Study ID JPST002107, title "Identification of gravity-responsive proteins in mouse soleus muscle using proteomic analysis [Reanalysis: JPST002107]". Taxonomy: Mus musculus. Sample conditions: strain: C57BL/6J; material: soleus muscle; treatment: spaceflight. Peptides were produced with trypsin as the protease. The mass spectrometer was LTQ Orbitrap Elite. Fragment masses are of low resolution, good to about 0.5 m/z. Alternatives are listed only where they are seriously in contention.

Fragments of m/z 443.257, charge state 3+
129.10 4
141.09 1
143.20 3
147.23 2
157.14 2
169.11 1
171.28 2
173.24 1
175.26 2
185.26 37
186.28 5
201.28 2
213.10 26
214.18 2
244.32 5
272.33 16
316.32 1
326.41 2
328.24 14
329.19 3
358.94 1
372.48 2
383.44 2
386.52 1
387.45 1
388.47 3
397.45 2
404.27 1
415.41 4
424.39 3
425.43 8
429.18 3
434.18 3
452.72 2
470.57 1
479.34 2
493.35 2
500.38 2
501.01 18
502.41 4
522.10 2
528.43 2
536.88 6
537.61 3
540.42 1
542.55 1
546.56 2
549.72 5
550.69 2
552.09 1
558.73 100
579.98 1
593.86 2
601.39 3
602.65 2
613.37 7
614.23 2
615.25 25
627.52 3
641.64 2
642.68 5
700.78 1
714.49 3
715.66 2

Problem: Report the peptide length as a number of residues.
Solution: Residue count: 12.

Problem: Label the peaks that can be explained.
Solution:
- 185.26: a2
- 213.10: b2
- 328.24: b3
- 425.43: b4
- 501.01: y9^2+
- 558.73: y10^2+
- 615.25: y11^2+

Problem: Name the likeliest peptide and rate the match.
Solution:
1) VLDPEGK[Carbamyl]GTIKK 85%

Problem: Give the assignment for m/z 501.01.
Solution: m/z 501.01 is y9^2+: the last 9 residues (PEGKGTIKK), charge 2+.

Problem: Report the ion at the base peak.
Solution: At m/z 558.73: y10^2+, corresponding to the last 10 residues (DPEGKGTIKK), charge 2+.

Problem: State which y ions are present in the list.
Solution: y9, y10 and y11.